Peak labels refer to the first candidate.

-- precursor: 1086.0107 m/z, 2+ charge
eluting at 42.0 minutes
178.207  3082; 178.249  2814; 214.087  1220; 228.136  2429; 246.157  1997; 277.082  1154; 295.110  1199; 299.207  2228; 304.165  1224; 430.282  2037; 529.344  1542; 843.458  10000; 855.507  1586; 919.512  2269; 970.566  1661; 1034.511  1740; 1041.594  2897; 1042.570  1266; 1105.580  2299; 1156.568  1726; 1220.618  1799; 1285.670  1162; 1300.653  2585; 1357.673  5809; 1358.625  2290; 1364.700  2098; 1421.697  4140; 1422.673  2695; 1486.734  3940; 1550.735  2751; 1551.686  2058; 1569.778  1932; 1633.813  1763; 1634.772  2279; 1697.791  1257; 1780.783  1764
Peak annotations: 246.157 (y2), 430.282 (y4), 529.344 (y5), 919.512 (y9), 1034.511 (y10), 1105.580 (y11), 1220.618 (y12), 1421.697 (y15), 1550.735 (y16), 1697.791 (y17), 228.136 (b3), 1486.734 (y16-CH4SO)
ID: AVGVFM[+15.9949]EGGSDADTAAM[+15.9949]VALAR
Estimated probability: 0.90
Modifications: oxidation on M6 and oxidation on M17 | Share of listed intensity explained: 33% | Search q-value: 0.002 | Observed mass: 2170.007 Da

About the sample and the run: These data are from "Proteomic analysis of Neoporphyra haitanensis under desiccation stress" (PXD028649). Species sampled: Pyropia haitanensis. Sample conditions: material: thalli; treatment: desiccation to 5% relative water content. The proteins underwent trypsin digestion. Precursors were fragmented using HCD; instrument: Orbitrap Fusion Lumos.